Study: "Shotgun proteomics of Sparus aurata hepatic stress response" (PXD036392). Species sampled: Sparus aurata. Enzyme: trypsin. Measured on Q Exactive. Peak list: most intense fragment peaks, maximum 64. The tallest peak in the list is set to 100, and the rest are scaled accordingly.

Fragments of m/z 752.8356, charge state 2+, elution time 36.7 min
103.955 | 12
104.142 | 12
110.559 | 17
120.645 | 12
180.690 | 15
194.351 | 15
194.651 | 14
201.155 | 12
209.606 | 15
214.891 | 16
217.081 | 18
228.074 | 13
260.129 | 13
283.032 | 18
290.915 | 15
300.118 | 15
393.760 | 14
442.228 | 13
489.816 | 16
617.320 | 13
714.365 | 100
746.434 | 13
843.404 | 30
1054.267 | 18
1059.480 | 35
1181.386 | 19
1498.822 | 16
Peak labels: 617.320: y5, 714.365: y6, 843.404: y7, 1059.480: y9, 300.118: b3-18
Proposed sequence: TSEQSEEPAQWGR - 90%
PTMs: none
Calculated mass: 1503.6590 Da
Backbone bonds with an ion: 4 of 12
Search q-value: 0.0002